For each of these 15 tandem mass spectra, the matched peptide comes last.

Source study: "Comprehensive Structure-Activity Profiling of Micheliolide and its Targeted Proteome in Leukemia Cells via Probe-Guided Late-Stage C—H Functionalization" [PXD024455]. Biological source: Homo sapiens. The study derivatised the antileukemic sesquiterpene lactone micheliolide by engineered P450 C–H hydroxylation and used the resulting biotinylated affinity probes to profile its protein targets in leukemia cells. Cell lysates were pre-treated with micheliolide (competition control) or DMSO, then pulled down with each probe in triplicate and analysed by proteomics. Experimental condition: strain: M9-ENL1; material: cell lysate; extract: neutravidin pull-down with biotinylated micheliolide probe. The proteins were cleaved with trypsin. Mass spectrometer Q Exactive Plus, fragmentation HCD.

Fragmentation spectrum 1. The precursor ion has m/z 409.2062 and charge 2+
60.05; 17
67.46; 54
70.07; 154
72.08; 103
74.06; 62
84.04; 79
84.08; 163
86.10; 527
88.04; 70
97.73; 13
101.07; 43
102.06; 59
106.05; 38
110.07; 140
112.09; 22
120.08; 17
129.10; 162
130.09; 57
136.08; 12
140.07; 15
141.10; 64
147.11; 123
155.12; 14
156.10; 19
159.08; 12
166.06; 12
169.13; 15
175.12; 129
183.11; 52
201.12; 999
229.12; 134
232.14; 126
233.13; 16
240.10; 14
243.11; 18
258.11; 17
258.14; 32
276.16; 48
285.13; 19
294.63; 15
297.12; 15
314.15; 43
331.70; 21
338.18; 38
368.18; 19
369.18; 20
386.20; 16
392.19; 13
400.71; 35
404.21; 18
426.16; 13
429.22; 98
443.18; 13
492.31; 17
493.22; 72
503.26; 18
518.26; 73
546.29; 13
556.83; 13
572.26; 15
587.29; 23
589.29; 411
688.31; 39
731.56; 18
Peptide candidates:
- DIANQEK | 98%
Molecular formula: C33H56N10O14 | Matched intensity: 65% | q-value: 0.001 | Precursor neutral mass: 816.398 Da
Fragment matches:
60.05; 17 ?
67.46; 54 ?
70.07; 154 ?
72.08; 103 ?
74.06; 62 ?
84.04; 79 imm E-H2O
84.08; 163 imm K-NH3
86.10; 527 imm L/I
88.04; 70 a1
97.73; 13 ?
101.07; 43 imm Q
102.06; 59 imm E
106.05; 38 ?
110.07; 140 ?
112.09; 22 ?
120.08; 17 ?
129.10; 162 y1-H2O
130.09; 57 y1-NH3
136.08; 12 ?
140.07; 15 ?
141.10; 64 ?
147.11; 123 y1
155.12; 14 ?
156.10; 19 ?
159.08; 12 ?
166.06; 12 ?
169.13; 15 ?
175.12; 129 ?
183.11; 52 ?
201.12; 999 a2
229.12; 134 b2
232.14; 126 ?
233.13; 16 ?
240.10; 14 QE-H2O internal
243.11; 18 NQ internal
258.11; 17 QE internal
258.14; 32 y2-H2O
276.16; 48 y2
285.13; 19 ?
294.63; 15 ?
297.12; 15 ?
314.15; 43 ANQ internal
331.70; 21 ?
338.18; 38 ?
368.18; 19 ?
369.18; 20 ?
386.20; 16 y3-H2O
392.19; 13 ?
400.71; 35 ?
404.21; 18 y3
426.16; 13 ?
429.22; 98 ?
443.18; 13 ?
492.31; 17 ?
493.22; 72 ?
503.26; 18 ?
518.26; 73 y4
546.29; 13 ?
556.83; 13 ?
572.26; 15 ?
587.29; 23 ?
589.29; 411 y5
688.31; 39 ?
731.56; 18 ?

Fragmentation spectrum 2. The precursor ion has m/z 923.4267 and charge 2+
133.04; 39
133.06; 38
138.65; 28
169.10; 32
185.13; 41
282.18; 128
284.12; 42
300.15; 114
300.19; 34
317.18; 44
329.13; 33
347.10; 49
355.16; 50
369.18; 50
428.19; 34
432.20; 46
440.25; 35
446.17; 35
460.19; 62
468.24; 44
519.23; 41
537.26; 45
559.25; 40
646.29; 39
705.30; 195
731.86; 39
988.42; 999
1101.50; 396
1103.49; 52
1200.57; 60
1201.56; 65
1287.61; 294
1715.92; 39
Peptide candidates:
- LADC[Carbamidomethyl]VSVLPADGESC[Carbamidomethyl]PR | 99%
Molecular formula: C75H124N22O28S2 | Matched intensity: 80% | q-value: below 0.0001 | Precursor neutral mass: 1844.839 Da
Fragment matches:
133.04; 39 imm C(cam)
133.06; 38 ?
138.65; 28 ?
169.10; 32 PA internal
185.13; 41 b2
282.18; 128 LPA internal
284.12; 42 PAD internal
300.15; 114 b3
300.19; 34 ?
317.18; 44 ?
329.13; 33 ?
347.10; 49 ADC[Carbamidomethyl] internal
355.16; 50 ?
369.18; 50 ?
428.19; 34 ?
432.20; 46 ?
440.25; 35 ?
446.17; 35 ?
460.19; 62 b4
468.24; 44 ?
519.23; 41 y4
537.26; 45 ?
559.25; 40 b5
646.29; 39 b6
705.30; 195 y6
731.86; 39 ?
988.42; 999 y9
1101.50; 396 y10
1103.49; 52 ?
1200.57; 60 y11
1201.56; 65 y11 iso1
1287.61; 294 y12
1715.92; 39 ?

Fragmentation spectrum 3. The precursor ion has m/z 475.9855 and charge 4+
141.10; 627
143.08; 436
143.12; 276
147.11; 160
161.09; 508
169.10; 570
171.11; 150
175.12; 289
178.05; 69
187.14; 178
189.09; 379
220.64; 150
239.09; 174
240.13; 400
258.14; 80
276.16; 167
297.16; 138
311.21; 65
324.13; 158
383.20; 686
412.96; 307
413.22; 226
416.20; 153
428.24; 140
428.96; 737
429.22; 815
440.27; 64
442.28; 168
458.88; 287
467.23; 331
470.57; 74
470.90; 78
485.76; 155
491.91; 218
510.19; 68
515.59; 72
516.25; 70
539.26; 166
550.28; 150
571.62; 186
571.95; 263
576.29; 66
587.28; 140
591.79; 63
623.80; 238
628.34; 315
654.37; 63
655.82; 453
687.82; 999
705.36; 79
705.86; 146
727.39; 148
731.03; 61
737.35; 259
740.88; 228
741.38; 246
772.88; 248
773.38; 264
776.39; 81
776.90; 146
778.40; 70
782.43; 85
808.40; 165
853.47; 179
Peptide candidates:
- STPAAVGAM[Oxidation]EDKSAEHKR | 99%
Molecular formula: C77H129N25O29S | Matched intensity: 58% | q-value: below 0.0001 | Precursor neutral mass: 1899.913 Da
Fragment matches:
141.10; 627 ?
143.08; 436 ?
143.12; 276 ?
147.11; 160 ?
161.09; 508 a2
169.10; 570 ?
171.11; 150 ?
175.12; 289 y1
178.05; 69 ?
187.14; 178 ?
189.09; 379 b2
220.64; 150 y3++
239.09; 174 ?
240.13; 400 PAA internal
258.14; 80 a3
276.16; 167 y4-H2O++
297.16; 138 ?
311.21; 65 ?
324.13; 158 ?
383.20; 686 ?
412.96; 307 ?
413.22; 226 ?
416.20; 153 y10+++
428.24; 140 y7++
428.96; 737 y16++++
429.22; 815 y16++++ iso1
440.27; 64 y3
442.28; 168 ?
458.88; 287 y12+++
467.23; 331 ?
470.57; 74 ?
470.90; 78 ?
485.76; 155 y8++
491.91; 218 y13+++
510.19; 68 ?
515.59; 72 y14+++
516.25; 70 ?
539.26; 166 y15+++
550.28; 150 y9++
571.62; 186 y16+++
571.95; 263 y16+++ iso1
576.29; 66 ?
587.28; 140 ?
591.79; 63 y10-CH4SO++
623.80; 238 y10++
628.34; 315 ?
654.37; 63 ?
655.82; 453 y12-CH4SO++
687.82; 999 y12++
705.36; 79 y13-CH4SO++
705.86; 146 ?
727.39; 148 y6
731.03; 61 ?
737.35; 259 y13++
740.88; 228 y14-CH4SO++
741.38; 246 y14-CH4SO++ iso1
772.88; 248 y14++
773.38; 264 y14++ iso1
776.39; 81 ?
776.90; 146 ?
778.40; 70 ?
782.43; 85 ?
808.40; 165 y15++
853.47; 179 ?

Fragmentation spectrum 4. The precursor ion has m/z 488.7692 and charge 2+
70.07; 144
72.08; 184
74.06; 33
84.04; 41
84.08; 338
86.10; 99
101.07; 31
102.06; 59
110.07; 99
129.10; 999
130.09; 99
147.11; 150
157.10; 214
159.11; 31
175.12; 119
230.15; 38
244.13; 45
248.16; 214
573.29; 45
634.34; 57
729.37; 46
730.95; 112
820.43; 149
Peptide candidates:
- KDEVKETK | 90%
Molecular formula: C41H73N11O16 | Matched intensity: 67% | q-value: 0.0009 | Precursor neutral mass: 975.524 Da
Fragment matches:
70.07; 144 ?
72.08; 184 imm V
74.06; 33 imm T
84.04; 41 imm E-H2O
84.08; 338 imm K-NH3
86.10; 99 ?
101.07; 31 ?
102.06; 59 imm E
110.07; 99 ?
129.10; 999 y1-H2O
130.09; 99 y1-NH3
147.11; 150 y1
157.10; 214 ?
159.11; 31 ?
175.12; 119 ?
230.15; 38 y2-H2O
244.13; 45 b2
248.16; 214 y2
573.29; 45 ?
634.34; 57 ?
729.37; 46 b6
730.95; 112 ?
820.43; 149 ?

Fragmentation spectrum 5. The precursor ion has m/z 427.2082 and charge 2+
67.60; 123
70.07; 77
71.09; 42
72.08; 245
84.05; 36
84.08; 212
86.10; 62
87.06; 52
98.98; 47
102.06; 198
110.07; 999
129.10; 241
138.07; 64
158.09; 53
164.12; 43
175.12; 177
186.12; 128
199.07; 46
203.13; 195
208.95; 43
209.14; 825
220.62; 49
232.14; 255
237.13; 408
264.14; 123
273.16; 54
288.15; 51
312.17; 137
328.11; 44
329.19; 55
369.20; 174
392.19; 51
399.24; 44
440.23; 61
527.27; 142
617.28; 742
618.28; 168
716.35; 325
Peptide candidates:
- HVC[Carbamidomethyl]QPGR | 99%
Molecular formula: C34H56N14O10S | Matched intensity: 64% | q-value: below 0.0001 | Precursor neutral mass: 852.402 Da
Fragment matches:
67.60; 123 ?
70.07; 77 imm P
71.09; 42 ?
72.08; 245 imm V
84.05; 36 imm Q-NH3
84.08; 212 ?
86.10; 62 ?
87.06; 52 ?
98.98; 47 ?
102.06; 198 ?
110.07; 999 imm H
129.10; 241 ?
138.07; 64 ?
158.09; 53 y1-NH3
164.12; 43 ?
175.12; 177 y1
186.12; 128 ?
199.07; 46 ?
203.13; 195 ?
208.95; 43 ?
209.14; 825 a2
220.62; 49 ?
232.14; 255 y2
237.13; 408 b2
264.14; 123 ?
273.16; 54 ?
288.15; 51 ?
312.17; 137 y3-NH3
328.11; 44 ?
329.19; 55 y3
369.20; 174 ?
392.19; 51 ?
399.24; 44 ?
440.23; 61 ?
527.27; 142 ?
617.28; 742 y5
618.28; 168 ?
716.35; 325 y6

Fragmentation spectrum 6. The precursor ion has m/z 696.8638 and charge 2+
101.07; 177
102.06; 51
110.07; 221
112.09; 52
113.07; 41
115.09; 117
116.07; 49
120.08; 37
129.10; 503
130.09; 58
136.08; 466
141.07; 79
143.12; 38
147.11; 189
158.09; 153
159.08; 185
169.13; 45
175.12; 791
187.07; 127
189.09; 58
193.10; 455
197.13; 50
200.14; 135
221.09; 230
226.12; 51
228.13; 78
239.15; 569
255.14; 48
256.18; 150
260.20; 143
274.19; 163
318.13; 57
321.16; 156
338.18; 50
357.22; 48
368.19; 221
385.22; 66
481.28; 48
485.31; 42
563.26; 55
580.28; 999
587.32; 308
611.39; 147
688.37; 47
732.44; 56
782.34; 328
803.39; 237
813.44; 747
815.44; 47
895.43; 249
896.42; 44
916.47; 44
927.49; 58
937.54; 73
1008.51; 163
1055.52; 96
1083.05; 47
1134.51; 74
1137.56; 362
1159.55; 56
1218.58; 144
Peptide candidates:
- VRELISDNQYR | 99%
Molecular formula: C59H97N19O20 | Matched intensity: 58% | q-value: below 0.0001 | Precursor neutral mass: 1391.713 Da
Fragment matches:
101.07; 177 imm Q
102.06; 51 imm E
110.07; 221 ?
112.09; 52 imm R-NH3
113.07; 41 ?
115.09; 117 ?
116.07; 49 ?
120.08; 37 ?
129.10; 503 ?
130.09; 58 ?
136.08; 466 imm Y
141.07; 79 ?
143.12; 38 ?
147.11; 189 ?
158.09; 153 y1-NH3
159.08; 185 ?
169.13; 45 ?
175.12; 791 y1
187.07; 127 ?
189.09; 58 ?
193.10; 455 ?
197.13; 50 ?
200.14; 135 ?
221.09; 230 ?
226.12; 51 ?
228.13; 78 ?
239.15; 569 b2-NH3
255.14; 48 ?
256.18; 150 b2
260.20; 143 ?
274.19; 163 ?
318.13; 57 ?
321.16; 156 y2-NH3
338.18; 50 y2
357.22; 48 a3
368.19; 221 b3-NH3
385.22; 66 b3
481.28; 48 b4-NH3
485.31; 42 ?
563.26; 55 y4-NH3
580.28; 999 y4
587.32; 308 ?
611.39; 147 b5
688.37; 47 ?
732.44; 56 ?
782.34; 328 y6
803.39; 237 ?
813.44; 747 b7
815.44; 47 ?
895.43; 249 y7
896.42; 44 ?
916.47; 44 ?
927.49; 58 b8
937.54; 73 ?
1008.51; 163 y8
1055.52; 96 ?
1083.05; 47 ?
1134.51; 74 ?
1137.56; 362 y9
1159.55; 56 ?
1218.58; 144 ?

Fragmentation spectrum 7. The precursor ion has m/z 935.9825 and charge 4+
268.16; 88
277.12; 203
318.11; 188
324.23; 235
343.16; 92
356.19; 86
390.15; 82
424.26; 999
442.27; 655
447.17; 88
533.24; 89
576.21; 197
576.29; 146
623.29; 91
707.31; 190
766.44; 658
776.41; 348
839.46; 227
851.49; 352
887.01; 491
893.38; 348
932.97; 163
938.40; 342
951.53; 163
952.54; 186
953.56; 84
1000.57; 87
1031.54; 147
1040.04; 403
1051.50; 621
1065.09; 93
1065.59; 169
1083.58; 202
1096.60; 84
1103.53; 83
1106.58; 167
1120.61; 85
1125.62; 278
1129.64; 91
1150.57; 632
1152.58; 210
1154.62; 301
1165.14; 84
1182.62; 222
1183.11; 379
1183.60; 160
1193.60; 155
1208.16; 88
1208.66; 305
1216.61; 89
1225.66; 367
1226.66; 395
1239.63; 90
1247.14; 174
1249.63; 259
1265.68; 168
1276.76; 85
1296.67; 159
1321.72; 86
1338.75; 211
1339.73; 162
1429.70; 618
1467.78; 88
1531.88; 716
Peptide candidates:
- [Gln->pyro-Glu]-QLNHFWEIVVQDGITLITKEEASGSSVTAEEAKK | 90%
Molecular formula: C166H262N42O56 | Matched intensity: 26% | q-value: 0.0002 | Precursor neutral mass: 3739.901 Da
Fragment matches:
268.16; 88 ?
277.12; 203 ?
318.11; 188 ?
324.23; 235 ?
343.16; 92 VQD internal
356.19; 86 ?
390.15; 82 ?
424.26; 999 ?
442.27; 655 ?
447.17; 88 ?
533.24; 89 ?
576.21; 197 ?
576.29; 146 ?
623.29; 91 b5
707.31; 190 ?
766.44; 658 ?
776.41; 348 y7
839.46; 227 ?
851.49; 352 ?
887.01; 491 ?
893.38; 348 ?
932.97; 163 y18++
938.40; 342 b7
951.53; 163 ?
952.54; 186 ?
953.56; 84 ?
1000.57; 87 ?
1031.54; 147 y10-H2O
1040.04; 403 y20++
1051.50; 621 b8
1065.09; 93 ?
1065.59; 169 ?
1083.58; 202 ?
1096.60; 84 y21++
1103.53; 83 ?
1106.58; 167 y11
1120.61; 85 ?
1125.62; 278 ?
1129.64; 91 ?
1150.57; 632 b9
1152.58; 210 ?
1154.62; 301 ?
1165.14; 84 ?
1182.62; 222 y23++
1183.11; 379 y23++ iso1
1183.60; 160 ?
1193.60; 155 y12
1208.16; 88 ?
1208.66; 305 ?
1216.61; 89 ?
1225.66; 367 ?
1226.66; 395 ?
1239.63; 90 ?
1247.14; 174 ?
1249.63; 259 b10
1265.68; 168 ?
1276.76; 85 ?
1296.67; 159 ?
1321.72; 86 ?
1338.75; 211 ?
1339.73; 162 ?
1429.70; 618 ?
1467.78; 88 ?
1531.88; 716 ?

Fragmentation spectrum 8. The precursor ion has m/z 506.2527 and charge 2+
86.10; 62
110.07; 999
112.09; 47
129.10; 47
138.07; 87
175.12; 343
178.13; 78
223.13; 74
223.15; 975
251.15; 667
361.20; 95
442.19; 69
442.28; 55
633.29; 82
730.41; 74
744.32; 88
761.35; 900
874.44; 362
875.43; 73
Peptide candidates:
- HIQQTNDR | 99%
Molecular formula: C40H66N16O15 | Matched intensity: 88% | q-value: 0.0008 | Precursor neutral mass: 1010.491 Da
Fragment matches:
86.10; 62 imm L/I
110.07; 999 imm H
112.09; 47 imm R-NH3
129.10; 47 ?
138.07; 87 ?
175.12; 343 y1
178.13; 78 ?
223.13; 74 ?
223.15; 975 a2
251.15; 667 b2
361.20; 95 b3-H2O
442.19; 69 ?
442.28; 55 ?
633.29; 82 ?
730.41; 74 ?
744.32; 88 y6-NH3
761.35; 900 y6
874.44; 362 y7
875.43; 73 ?

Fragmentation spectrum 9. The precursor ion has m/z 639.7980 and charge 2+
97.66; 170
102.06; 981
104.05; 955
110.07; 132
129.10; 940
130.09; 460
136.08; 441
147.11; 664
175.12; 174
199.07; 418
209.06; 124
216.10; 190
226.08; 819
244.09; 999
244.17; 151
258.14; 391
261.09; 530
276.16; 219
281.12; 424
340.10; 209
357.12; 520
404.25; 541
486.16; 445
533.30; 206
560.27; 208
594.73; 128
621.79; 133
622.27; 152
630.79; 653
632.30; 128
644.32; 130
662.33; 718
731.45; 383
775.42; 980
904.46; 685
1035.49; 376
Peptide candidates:
- ENMELEEKEK | 99%
Molecular formula: C52H87N13O22S | Matched intensity: 76% | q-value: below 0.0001 | Precursor neutral mass: 1277.581 Da
Fragment matches:
97.66; 170 ?
102.06; 981 a1
104.05; 955 imm M
110.07; 132 ?
129.10; 940 y1-H2O
130.09; 460 y1-NH3
136.08; 441 ?
147.11; 664 y1
175.12; 174 ?
199.07; 418 ?
209.06; 124 ?
216.10; 190 a2
226.08; 819 b2-H2O
244.09; 999 b2
244.17; 151 ?
258.14; 391 y2-H2O
261.09; 530 ME internal
276.16; 219 y2
281.12; 424 ?
340.10; 209 ?
357.12; 520 b3-H2O
404.25; 541 y3
486.16; 445 b4-H2O
533.30; 206 y4
560.27; 208 ?
594.73; 128 ?
621.79; 133 ?
622.27; 152 ?
630.79; 653 precursor-H2O++
632.30; 128 ?
644.32; 130 y5-H2O
662.33; 718 y5
731.45; 383 ?
775.42; 980 y6
904.46; 685 y7
1035.49; 376 ?

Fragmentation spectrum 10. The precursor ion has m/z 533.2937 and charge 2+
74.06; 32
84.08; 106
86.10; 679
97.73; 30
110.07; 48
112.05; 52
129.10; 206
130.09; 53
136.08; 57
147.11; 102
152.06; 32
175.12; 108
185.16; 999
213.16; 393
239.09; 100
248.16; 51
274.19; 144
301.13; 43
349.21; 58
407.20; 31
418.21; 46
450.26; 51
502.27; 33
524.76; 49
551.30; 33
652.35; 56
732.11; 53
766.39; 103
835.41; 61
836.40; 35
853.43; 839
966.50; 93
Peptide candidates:
- VLSNTTTTTK | 99%
Molecular formula: C44H80N12O18 | Matched intensity: 84% | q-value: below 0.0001 | Precursor neutral mass: 1064.573 Da
Fragment matches:
74.06; 32 imm T
84.08; 106 imm K-NH3
86.10; 679 imm L/I
97.73; 30 ?
110.07; 48 ?
112.05; 52 ?
129.10; 206 y1-H2O
130.09; 53 y1-NH3
136.08; 57 ?
147.11; 102 y1
152.06; 32 ?
175.12; 108 ?
185.16; 999 a2
213.16; 393 b2
239.09; 100 ?
248.16; 51 y2
274.19; 144 ?
301.13; 43 ?
349.21; 58 y3
407.20; 31 ?
418.21; 46 y8-H2O++
450.26; 51 y4
502.27; 33 ?
524.76; 49 ?
551.30; 33 y5
652.35; 56 y6
732.11; 53 ?
766.39; 103 y7
835.41; 61 y8-H2O
836.40; 35 y8-NH3
853.43; 839 y8
966.50; 93 y9

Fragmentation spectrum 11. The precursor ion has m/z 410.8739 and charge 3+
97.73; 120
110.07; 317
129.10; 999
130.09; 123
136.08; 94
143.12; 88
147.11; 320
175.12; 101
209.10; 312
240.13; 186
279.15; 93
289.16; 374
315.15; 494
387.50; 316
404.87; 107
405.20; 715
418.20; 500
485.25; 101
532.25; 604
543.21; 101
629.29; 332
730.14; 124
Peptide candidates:
- KEKDTPNENR | 99%
Molecular formula: C49H83N17O20 | Matched intensity: 52% | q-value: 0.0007 | Precursor neutral mass: 1229.600 Da
Fragment matches:
97.73; 120 ?
110.07; 317 ?
129.10; 999 ?
130.09; 123 ?
136.08; 94 ?
143.12; 88 ?
147.11; 320 ?
175.12; 101 y1
209.10; 312 ?
240.13; 186 b2-H2O
279.15; 93 ?
289.16; 374 y2
315.15; 494 y5++
387.50; 316 ?
404.87; 107 precursor-H2O+++
405.20; 715 precursor-NH3+++
418.20; 500 y3
485.25; 101 ?
532.25; 604 y4
543.21; 101 ?
629.29; 332 y5
730.14; 124 ?

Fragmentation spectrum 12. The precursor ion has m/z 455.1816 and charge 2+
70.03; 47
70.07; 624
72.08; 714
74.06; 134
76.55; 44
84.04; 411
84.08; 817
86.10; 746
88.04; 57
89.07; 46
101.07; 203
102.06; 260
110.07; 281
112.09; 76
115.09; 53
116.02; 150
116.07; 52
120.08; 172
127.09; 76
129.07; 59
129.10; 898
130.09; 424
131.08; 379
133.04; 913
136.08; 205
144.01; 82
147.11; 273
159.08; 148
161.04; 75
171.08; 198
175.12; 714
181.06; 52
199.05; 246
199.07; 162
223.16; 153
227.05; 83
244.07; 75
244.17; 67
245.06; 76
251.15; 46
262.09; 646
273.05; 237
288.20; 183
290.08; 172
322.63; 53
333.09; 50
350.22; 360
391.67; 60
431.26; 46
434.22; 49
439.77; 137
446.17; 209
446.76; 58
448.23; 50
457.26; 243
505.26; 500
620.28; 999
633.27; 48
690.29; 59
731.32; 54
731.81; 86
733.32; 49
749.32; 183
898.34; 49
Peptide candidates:
- C[Carbamidomethyl]EDGC[Carbamidomethyl]IR | 99%
Molecular formula: C33H56N12O14S2 | Matched intensity: 42% | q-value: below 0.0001 | Precursor neutral mass: 908.349 Da
Fragment matches:
70.03; 47 ?
70.07; 624 ?
72.08; 714 ?
74.06; 134 ?
76.55; 44 ?
84.04; 411 imm E-H2O
84.08; 817 ?
86.10; 746 imm L/I
88.04; 57 imm D
89.07; 46 ?
101.07; 203 ?
102.06; 260 imm E
110.07; 281 ?
112.09; 76 imm R-NH3
115.09; 53 ?
116.02; 150 ?
116.07; 52 ?
120.08; 172 ?
127.09; 76 ?
129.07; 59 ?
129.10; 898 ?
130.09; 424 ?
131.08; 379 ?
133.04; 913 a1
136.08; 205 ?
144.01; 82 ?
147.11; 273 ?
159.08; 148 ?
161.04; 75 ?
171.08; 198 ?
175.12; 714 y1
181.06; 52 ?
199.05; 246 ?
199.07; 162 ?
223.16; 153 ?
227.05; 83 ?
244.07; 75 ?
244.17; 67 ?
245.06; 76 ?
251.15; 46 ?
262.09; 646 a2
273.05; 237 ?
288.20; 183 y2
290.08; 172 b2
322.63; 53 ?
333.09; 50 DGC[Carbamidomethyl] internal
350.22; 360 ?
391.67; 60 ?
431.26; 46 ?
434.22; 49 ?
439.77; 137 ?
446.17; 209 precursor-H2O++
446.76; 58 ?
448.23; 50 y3
457.26; 243 ?
505.26; 500 y4
620.28; 999 y5
633.27; 48 ?
690.29; 59 ?
731.32; 54 y6-H2O
731.81; 86 ?
733.32; 49 ?
749.32; 183 y6
898.34; 49 ?

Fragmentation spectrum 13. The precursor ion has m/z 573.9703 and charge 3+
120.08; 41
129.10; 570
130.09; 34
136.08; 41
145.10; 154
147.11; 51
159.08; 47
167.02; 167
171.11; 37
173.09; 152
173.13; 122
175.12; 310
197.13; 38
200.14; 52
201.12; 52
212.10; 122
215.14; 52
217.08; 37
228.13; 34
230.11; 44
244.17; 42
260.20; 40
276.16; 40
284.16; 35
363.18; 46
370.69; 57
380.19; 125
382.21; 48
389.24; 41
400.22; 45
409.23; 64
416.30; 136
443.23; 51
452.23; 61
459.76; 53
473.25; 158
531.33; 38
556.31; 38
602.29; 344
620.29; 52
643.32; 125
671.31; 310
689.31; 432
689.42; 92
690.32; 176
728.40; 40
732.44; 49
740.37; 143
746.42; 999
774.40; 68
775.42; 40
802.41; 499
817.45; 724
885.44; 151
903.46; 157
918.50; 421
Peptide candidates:
- RSTQESLTAGGTDLKR | 99%
Molecular formula: C69H122N24O27 | Matched intensity: 67% | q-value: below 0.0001 | Precursor neutral mass: 1718.889 Da
Fragment matches:
120.08; 41 ?
129.10; 570 ?
130.09; 34 ?
136.08; 41 ?
145.10; 154 TA-CO internal
147.11; 51 ?
159.08; 47 GT internal
167.02; 167 ?
171.11; 37 ?
173.09; 152 TA internal
173.13; 122 SL-CO internal
175.12; 310 y1
197.13; 38 LT-H2O internal
200.14; 52 y3-NH3++
201.12; 52 SL internal
212.10; 122 TQ-H2O internal
215.14; 52 LT internal
217.08; 37 ES internal
228.13; 34 ?
230.11; 44 TQ internal
244.17; 42 ?
260.20; 40 ?
276.16; 40 ?
284.16; 35 ?
363.18; 46 ?
370.69; 57 ?
380.19; 125 ?
382.21; 48 ?
389.24; 41 ?
400.22; 45 ?
409.23; 64 y8++
416.30; 136 y3
443.23; 51 b8-H2O++
452.23; 61 b8++
459.76; 53 y9++
473.25; 158 b4
531.33; 38 y4
556.31; 38 ?
602.29; 344 b5
620.29; 52 ?
643.32; 125 ?
671.31; 310 b6-H2O
689.31; 432 ?
689.42; 92 ?
690.32; 176 ?
728.40; 40 y7-H2O
732.44; 49 ?
740.37; 143 ?
746.42; 999 y7
774.40; 68 ?
775.42; 40 ?
802.41; 499 b7
817.45; 724 y8
885.44; 151 b8-H2O
903.46; 157 b8
918.50; 421 y9

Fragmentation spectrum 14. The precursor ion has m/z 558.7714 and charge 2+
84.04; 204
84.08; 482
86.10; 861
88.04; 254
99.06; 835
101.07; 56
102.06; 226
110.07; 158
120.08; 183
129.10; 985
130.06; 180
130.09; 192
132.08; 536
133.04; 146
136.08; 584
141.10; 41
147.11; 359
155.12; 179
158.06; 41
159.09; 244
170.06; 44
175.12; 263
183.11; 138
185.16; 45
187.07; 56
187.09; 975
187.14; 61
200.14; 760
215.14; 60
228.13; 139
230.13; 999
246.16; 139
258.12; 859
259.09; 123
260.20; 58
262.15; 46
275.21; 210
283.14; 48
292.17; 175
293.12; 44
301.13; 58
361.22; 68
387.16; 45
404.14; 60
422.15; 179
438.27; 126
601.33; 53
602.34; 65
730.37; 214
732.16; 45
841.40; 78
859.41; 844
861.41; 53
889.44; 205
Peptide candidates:
- AWEEYYKK | 99%
Molecular formula: C54H73N11O15 | Matched intensity: 49% | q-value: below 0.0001 | Precursor neutral mass: 1115.528 Da
Fragment matches:
84.04; 204 imm E-H2O
84.08; 482 imm K-NH3
86.10; 861 ?
88.04; 254 ?
99.06; 835 ?
101.07; 56 ?
102.06; 226 imm E
110.07; 158 ?
120.08; 183 ?
129.10; 985 y1-H2O
130.06; 180 ?
130.09; 192 y1-NH3
132.08; 536 ?
133.04; 146 ?
136.08; 584 imm Y
141.10; 41 ?
147.11; 359 y1
155.12; 179 ?
158.06; 41 ?
159.09; 244 imm W
170.06; 44 ?
175.12; 263 ?
183.11; 138 ?
185.16; 45 ?
187.07; 56 ?
187.09; 975 ?
187.14; 61 ?
200.14; 760 ?
215.14; 60 ?
228.13; 139 ?
230.13; 999 a2
246.16; 139 ?
258.12; 859 b2
259.09; 123 ?
260.20; 58 ?
262.15; 46 ?
275.21; 210 y2
283.14; 48 ?
292.17; 175 ?
293.12; 44 ?
301.13; 58 ?
361.22; 68 ?
387.16; 45 b3
404.14; 60 EEY-H2O internal
422.15; 179 EEY internal
438.27; 126 y3
601.33; 53 y4
602.34; 65 ?
730.37; 214 y5
732.16; 45 ?
841.40; 78 y6-H2O
859.41; 844 y6
861.41; 53 ?
889.44; 205 ?

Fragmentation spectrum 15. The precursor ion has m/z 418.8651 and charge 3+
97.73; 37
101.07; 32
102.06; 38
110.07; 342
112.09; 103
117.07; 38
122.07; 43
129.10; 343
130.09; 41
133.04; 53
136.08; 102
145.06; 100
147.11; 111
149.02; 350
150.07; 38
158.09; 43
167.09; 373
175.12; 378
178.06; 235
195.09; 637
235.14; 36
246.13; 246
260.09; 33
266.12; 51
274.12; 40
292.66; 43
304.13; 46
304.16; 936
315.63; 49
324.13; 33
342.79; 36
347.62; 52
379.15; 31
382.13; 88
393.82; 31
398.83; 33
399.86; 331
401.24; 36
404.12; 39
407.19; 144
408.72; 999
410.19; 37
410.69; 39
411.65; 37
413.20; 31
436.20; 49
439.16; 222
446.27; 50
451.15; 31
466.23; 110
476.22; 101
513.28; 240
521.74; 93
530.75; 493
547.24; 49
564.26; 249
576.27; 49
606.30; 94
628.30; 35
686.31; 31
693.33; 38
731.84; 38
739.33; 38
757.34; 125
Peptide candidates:
- GHEDLRQDER | 99%
Molecular formula: C49H79N19O20 | Matched intensity: 62% | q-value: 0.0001 | Precursor neutral mass: 1253.573 Da
Fragment matches:
97.73; 37 ?
101.07; 32 imm Q
102.06; 38 imm E
110.07; 342 imm H
112.09; 103 imm R-NH3
117.07; 38 ?
122.07; 43 ?
129.10; 343 ?
130.09; 41 ?
133.04; 53 ?
136.08; 102 ?
145.06; 100 ?
147.11; 111 ?
149.02; 350 ?
150.07; 38 ?
158.09; 43 y1-NH3
167.09; 373 a2
175.12; 378 y1
178.06; 235 ?
195.09; 637 b2
235.14; 36 ?
246.13; 246 ?
260.09; 33 ?
266.12; 51 ?
274.12; 40 ?
292.66; 43 ?
304.13; 46 ?
304.16; 936 y2
315.63; 49 ?
324.13; 33 b3
342.79; 36 ?
347.62; 52 ?
379.15; 31 ?
382.13; 88 HED internal
393.82; 31 ?
398.83; 33 ?
399.86; 331 y9+++
401.24; 36 ?
404.12; 39 ?
407.19; 144 ?
408.72; 999 y6++
410.19; 37 b7-NH3++
410.69; 39 ?
411.65; 37 ?
413.20; 31 ?
436.20; 49 ?
439.16; 222 b4
446.27; 50 ?
451.15; 31 ?
466.23; 110 y7++
476.22; 101 b8++
513.28; 240 DLRQ internal
521.74; 93 y8-H2O++
530.75; 493 y8++
547.24; 49 ?
564.26; 249 ?
576.27; 49 ?
606.30; 94 ?
628.30; 35 ?
686.31; 31 ?
693.33; 38 ?
731.84; 38 ?
739.33; 38 ?
757.34; 125 ?